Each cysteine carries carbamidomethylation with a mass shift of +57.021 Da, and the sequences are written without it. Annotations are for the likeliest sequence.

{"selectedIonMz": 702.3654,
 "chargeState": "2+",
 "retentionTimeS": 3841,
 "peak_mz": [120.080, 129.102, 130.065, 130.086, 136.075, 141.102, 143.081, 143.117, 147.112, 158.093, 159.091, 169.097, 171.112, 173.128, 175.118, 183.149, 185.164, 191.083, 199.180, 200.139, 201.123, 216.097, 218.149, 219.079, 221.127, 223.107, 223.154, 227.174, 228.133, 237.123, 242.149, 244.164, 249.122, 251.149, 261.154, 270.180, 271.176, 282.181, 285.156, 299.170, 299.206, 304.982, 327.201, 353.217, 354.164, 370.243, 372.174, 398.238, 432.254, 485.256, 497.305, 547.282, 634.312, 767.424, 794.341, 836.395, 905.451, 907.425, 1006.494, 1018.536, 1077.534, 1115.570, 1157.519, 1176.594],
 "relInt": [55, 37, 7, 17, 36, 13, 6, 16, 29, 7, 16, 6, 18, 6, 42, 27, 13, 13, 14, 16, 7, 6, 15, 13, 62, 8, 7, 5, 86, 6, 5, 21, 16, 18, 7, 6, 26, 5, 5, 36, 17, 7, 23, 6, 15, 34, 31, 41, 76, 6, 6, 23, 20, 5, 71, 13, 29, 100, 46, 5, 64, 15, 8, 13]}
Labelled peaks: {"907.425": "y(8)", "228.133": "b(3)", "432.254": "y(4)", "794.341": "y(7)", "1077.534": "y(10)", "1006.494": "y(9)", "175.118": "y(1)", "398.238": "b(5)", "370.243": "a(5)", "271.176": "y(2)-NH3", "547.282": "y(5)", "327.201": "b(4)", "634.312": "y(6)", "171.112": "internal GL", "299.206": "a(4)", "143.117": "internal GL-CO", "200.139": "a(3)", "1176.594": "y(11)", "158.093": "y(1)-NH3", "201.123": "internal SI", "497.305": "b(6)", "270.180": "internal GLV", "173.128": "internal SI-CO"}
Top candidate: GGLVAVLCSN[+0.9840]GSIR
ID confidence: 0.99
Modified residues: deamidation on N10
Monoisotopic mass: 1402.7238 Da
Share of listed intensity explained: 53%
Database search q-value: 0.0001
Organism: Mus musculus
Precursor neutral mass: 1402.716 Da
Residues the ladder does not order: G1-L3, G11-I13

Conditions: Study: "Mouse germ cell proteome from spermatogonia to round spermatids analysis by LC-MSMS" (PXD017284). The sample was taken from Mus musculus. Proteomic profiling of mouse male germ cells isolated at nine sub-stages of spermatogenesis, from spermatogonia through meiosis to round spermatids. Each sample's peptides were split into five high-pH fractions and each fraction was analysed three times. Sample conditions: material: male germ cells; fraction: fraction 3. Proteins were proteolysed with trypsin. MS/MS on Q Exactive HF, fragmentation by HCD.